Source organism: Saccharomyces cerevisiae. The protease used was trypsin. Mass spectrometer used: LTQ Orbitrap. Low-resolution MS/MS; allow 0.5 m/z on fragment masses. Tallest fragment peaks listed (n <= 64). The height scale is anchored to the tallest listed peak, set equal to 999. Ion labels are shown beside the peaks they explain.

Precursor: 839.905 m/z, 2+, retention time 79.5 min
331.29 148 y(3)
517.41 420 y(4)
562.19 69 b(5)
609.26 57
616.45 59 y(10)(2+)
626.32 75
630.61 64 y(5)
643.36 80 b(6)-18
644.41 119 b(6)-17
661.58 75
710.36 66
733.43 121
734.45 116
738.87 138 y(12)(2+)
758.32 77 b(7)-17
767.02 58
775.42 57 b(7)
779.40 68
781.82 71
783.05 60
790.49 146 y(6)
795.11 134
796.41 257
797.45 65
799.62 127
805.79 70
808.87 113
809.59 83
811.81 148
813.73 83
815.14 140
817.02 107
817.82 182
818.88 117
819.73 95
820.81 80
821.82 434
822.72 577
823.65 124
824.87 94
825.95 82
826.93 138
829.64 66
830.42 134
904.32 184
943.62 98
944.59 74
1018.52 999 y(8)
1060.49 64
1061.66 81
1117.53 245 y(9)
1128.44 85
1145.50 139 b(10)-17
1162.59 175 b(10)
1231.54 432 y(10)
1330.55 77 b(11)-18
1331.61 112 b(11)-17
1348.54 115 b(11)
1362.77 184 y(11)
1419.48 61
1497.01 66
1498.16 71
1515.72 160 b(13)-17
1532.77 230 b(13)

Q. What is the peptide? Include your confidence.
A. TTNMNVNNC[Carbamidomethyl]IWALK (high)

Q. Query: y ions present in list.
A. y3, y4, y5, y6, y8, y9, y10, y11 and y12.